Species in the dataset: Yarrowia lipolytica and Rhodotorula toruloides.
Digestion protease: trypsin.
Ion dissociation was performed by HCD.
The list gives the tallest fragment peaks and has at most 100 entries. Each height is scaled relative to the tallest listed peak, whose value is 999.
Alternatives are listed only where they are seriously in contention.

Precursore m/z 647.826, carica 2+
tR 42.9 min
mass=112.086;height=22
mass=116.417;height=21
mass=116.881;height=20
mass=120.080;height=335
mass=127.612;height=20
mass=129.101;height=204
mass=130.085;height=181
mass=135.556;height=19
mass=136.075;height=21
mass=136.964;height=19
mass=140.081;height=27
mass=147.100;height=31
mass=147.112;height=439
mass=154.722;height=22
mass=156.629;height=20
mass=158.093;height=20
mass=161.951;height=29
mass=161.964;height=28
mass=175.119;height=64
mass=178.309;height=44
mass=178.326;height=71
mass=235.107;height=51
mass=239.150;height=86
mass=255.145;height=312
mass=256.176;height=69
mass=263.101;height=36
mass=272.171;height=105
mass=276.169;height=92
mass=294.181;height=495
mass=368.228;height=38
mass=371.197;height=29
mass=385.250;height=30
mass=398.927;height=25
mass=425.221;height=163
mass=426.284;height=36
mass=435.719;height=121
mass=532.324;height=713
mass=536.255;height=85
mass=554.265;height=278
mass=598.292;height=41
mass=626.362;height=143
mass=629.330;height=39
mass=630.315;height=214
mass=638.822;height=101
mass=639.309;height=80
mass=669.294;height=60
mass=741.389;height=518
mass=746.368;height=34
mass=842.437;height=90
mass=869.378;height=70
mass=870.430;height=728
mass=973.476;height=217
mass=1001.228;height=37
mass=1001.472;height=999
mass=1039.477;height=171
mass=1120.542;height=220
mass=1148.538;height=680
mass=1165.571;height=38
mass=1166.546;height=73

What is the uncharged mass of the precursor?
1293.637 Da, i.e. (m/z − 1.00728) × 2.

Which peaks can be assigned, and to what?
y1 = 147.112, y2 = 294.181, y3 = 425.221, y4 = 554.265, y5 = 669.294, y7 = 869.378, y9 = 1039.477, y10^2 = 598.292, b2 = 256.176, b4 = 426.284, b6 = 626.362, b7 = 741.389, b7^2 = 371.197, b8 = 870.430, b8^2 = 435.719, b9 = 1001.472, b10 = 1148.538, y1-18 = 129.101, y1-17 = 130.085, y2-18 = 276.169, y4-18 = 536.255, b2-17 = 239.150, a8 = 842.437, a9 = 973.476, a10 = 1120.542, precursor-18^2 = 638.822, precursor-17^2 = 639.309, imm. R-17 = 112.086, imm. F = 120.080

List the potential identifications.
VRGIAEDEMFK
Reliability: secure, 99%